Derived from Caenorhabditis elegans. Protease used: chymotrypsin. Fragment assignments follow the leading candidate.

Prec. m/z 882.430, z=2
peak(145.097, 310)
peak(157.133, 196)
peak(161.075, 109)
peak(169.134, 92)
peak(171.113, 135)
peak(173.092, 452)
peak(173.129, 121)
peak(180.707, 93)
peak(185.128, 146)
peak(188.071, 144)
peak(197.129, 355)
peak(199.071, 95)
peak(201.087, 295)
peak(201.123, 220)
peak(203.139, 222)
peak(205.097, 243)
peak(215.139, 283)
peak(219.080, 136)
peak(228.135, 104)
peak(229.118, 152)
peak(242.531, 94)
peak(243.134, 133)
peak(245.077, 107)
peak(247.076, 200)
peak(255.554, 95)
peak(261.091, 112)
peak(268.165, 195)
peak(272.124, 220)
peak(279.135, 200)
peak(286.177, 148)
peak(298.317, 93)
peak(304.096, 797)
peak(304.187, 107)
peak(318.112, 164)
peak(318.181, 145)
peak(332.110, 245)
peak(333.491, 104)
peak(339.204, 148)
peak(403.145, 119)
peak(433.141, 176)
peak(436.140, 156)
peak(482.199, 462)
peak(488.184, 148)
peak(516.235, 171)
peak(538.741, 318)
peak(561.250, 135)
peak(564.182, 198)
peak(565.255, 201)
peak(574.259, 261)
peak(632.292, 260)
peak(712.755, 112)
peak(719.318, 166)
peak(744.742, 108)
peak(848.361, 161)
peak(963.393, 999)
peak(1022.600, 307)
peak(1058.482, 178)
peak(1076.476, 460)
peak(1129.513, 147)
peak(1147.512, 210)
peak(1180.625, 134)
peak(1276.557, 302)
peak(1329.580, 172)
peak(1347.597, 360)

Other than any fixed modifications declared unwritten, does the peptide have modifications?
The answer is no.

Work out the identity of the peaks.
y2-H2O+	185.128
y2+	203.139
int. AEA	272.124
y3-H2O+	286.177
y3+	304.187
int. SED	332.110
int. EDAS	403.145
b9++	482.199
b10++	538.741
b5+	561.250
b11-H2O++	565.255
b11++	574.259
b6+	632.292
b7+	719.318
b8+	848.361
b9+	963.393
b10+	1076.476
b11-H2O+	1129.513
b11+	1147.512
b12+	1276.557
b13-H2O+	1329.580
b13+	1347.597

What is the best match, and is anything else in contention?
#1 TSKEDASEDLAEAITAI (confidence 99%)

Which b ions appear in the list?
b5, b6, b7, b8, b9, b10, b11, b12 and b13.